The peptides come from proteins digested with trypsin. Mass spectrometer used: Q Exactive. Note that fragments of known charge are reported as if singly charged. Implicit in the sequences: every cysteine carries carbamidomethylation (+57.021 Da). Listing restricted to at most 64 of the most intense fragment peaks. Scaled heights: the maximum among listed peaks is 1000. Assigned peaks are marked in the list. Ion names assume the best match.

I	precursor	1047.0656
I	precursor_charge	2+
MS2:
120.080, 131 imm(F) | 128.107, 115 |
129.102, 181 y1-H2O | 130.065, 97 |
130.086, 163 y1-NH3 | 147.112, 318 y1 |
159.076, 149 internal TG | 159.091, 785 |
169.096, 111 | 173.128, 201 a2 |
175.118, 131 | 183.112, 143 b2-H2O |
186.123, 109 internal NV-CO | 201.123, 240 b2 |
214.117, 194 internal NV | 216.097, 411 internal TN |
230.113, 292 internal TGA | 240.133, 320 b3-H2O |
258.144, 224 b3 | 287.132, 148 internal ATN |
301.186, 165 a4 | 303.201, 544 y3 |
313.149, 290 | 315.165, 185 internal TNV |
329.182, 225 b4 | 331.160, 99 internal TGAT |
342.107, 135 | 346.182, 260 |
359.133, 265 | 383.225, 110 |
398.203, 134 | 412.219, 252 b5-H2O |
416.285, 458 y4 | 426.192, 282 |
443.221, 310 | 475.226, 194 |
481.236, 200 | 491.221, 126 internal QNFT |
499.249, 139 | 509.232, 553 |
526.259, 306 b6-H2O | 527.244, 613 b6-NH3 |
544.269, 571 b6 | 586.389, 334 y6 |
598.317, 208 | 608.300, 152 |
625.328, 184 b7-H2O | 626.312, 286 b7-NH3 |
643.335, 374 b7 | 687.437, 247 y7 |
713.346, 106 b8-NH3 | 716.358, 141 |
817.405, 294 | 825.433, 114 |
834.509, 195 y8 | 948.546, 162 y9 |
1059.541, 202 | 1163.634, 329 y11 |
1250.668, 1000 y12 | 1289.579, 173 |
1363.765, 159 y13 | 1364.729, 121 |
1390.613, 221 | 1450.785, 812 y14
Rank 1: VTGATNVSISSQNFTGLLGVK - 99%
Mods: none; Elemental formula: C91H153N25O31; Monoisotopic mass: 2092.1164 Da; Explained intensity: 66%; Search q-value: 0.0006; Neutral mass: 2092.117 Da; Order not shown by the fragments: V1-T2, T5-N6, S11-Q12, G16-L17, G19-V20